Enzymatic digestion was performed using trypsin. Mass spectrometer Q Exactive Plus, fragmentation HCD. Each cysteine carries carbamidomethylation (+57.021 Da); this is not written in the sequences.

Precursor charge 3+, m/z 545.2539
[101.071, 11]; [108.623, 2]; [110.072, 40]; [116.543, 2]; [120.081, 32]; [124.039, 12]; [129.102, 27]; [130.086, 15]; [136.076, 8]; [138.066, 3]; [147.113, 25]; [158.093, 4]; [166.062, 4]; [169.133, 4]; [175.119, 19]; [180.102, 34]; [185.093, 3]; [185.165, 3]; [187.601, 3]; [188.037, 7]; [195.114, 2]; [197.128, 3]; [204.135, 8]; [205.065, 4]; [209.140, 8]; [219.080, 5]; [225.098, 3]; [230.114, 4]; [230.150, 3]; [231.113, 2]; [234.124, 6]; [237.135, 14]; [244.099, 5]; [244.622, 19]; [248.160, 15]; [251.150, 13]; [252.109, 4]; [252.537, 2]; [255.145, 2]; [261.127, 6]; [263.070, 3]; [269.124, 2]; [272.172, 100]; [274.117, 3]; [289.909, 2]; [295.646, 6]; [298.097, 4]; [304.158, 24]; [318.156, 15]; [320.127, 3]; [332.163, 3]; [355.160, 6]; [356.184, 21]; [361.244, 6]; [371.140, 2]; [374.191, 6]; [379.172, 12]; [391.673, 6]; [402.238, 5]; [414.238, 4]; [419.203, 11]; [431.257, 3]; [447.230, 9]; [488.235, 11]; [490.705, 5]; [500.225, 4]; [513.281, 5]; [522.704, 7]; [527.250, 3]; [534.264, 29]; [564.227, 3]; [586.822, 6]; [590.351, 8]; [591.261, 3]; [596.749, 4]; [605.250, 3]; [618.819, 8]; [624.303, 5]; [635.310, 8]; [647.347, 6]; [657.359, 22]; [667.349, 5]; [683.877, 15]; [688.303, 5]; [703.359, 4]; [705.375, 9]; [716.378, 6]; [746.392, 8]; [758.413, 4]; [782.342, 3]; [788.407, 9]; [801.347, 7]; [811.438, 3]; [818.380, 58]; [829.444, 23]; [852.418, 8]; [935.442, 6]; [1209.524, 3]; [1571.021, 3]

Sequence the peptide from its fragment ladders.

With m/z 545.2539 and charge 3+, the precursor has a neutral mass of 1632.740 Da.

From the C-terminus, the y series, with water plus one proton (19.018) as its origin:
y1 147.113: +128.095 = K
y2 248.160: +101.047 = T
y3 361.244: +113.084 = L/I
y5 590.351: +229.107 = maybe Q + T; order not shown
y6 705.375: +115.024 = D
y7 852.418: +147.043 = M(+15.99)
The whole peptide (MH+) lies 781.33 above the last y ion, matching residues not identified by this step

From the N-terminus, the b series, with one proton (1.007) as its origin:
b2 237.135: +236.128 = maybe H + V; order not shown
b3 374.191: +137.056 = H
b4 488.235: +114.044 = N
b5 635.310: +147.075 = F
b6 782.342: +147.032 = M(+15.99)

Sequence with mass gaps: [236.128]HNFM(ox)M(ox)D[229.107]LTK. I and L are not distinguished.

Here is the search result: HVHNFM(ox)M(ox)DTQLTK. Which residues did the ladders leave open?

236.128: HV, 236.127 by calculation
229.107: TQ, 229.106 by calculation
Total: 1632.739 Da calculated, 1632.740 Da from the precursor.

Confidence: secure
Fragment assignments: 147.113 -> y1 +K, 248.160 -> y2 +T, 361.244 -> y3 +L, 590.351 -> y5 +TQ, 705.375 -> y6 +D, 852.418 -> y7 +M(ox), 500.225 -> y8^2 +M(ox), 237.135 -> b2 +HV, 374.191 -> b3 +H, 187.601 -> b3^2, 488.235 -> b4 +N, 244.622 -> b4^2, 635.310 -> b5 +F, 318.156 -> b5^2, 782.342 -> b6 +M(ox), 391.673 -> b6^2, 522.704 -> b8^2 +M(ox)D, 129.102 -> y1-H2O, 130.086 -> y1-NH3, 230.150 -> y2-H2O, 356.184 -> b3-H2O, 564.227 -> b9-H2O^2, 209.140 -> a2, 101.071 -> imm(Q), 110.072 -> imm(H), 120.081 -> imm(F)